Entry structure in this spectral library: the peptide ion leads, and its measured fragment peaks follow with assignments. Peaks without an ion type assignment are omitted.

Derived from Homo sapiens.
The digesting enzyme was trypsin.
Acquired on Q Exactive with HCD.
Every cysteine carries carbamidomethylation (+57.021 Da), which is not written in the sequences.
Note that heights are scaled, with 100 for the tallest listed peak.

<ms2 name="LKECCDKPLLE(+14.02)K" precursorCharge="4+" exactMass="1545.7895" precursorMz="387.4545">
<Mz>102.055 129.102 130.086 133.043 147.113 242.186 272.160 290.170 307.200 324.228 403.255 478.577 478.908 516.338 572.773 588.788 613.390 644.803 653.309</Mz>
<height>3 100 22 6 27 7 17 11 9 5 11 8 14 5 2 4 16 2 2</height>
<ion>"E immonium" "y1-H2O" "y1-NH3" "C(cam) immonium" "y1" "b2" "y2-H2O" "y2" "y5²⁺" "int. PLL" "y3" "y11³⁺" "y11³⁺+i" "y4" "b9²⁺" "y9²⁺" "y5" "y10-NH3²⁺" "y10²⁺"</ion>
</ms2>
Confidence: good